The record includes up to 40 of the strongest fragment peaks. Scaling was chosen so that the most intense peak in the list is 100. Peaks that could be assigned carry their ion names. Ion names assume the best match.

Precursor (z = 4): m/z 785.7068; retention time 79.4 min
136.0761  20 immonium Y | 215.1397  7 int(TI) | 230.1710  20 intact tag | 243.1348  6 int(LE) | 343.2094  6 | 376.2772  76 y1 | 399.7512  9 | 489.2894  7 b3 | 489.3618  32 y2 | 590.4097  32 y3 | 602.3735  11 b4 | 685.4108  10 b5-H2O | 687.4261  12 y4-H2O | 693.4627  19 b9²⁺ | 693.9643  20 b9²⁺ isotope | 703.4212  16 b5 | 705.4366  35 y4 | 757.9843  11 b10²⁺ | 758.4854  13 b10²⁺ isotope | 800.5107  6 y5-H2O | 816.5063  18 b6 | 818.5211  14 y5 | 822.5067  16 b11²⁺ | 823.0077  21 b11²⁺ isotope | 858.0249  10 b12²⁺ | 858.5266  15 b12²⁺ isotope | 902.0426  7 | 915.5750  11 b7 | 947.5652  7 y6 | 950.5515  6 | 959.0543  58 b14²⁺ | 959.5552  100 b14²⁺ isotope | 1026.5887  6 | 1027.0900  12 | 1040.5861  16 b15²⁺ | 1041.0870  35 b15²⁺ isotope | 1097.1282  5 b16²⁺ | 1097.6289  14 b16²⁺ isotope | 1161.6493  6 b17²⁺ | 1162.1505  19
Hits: {"[+229.1629]-GTTITLVLK[+229.1629]EEASDYLELDTIK[+229.1629]": 0.99}
Calculated mass: 3138.7884 Da; Intensity explained: 92%; Backbone bonds with an ion: 17 of 21; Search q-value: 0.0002; From protein: Endoplasmin (Hsp90b1, G3HQM6); Species: Cricetulus griseus; Measured neutral mass: 3138.798 Da; Order not fixed by the main ion series: G1-T3, L8-K9, S13-D14

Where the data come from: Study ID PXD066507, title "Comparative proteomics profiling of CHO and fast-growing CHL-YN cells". The biological source of the sample is Cricetulus griseus. Digestion: trypsin. The instrument was Orbitrap Fusion Lumos, and the fragmentation method was HCD.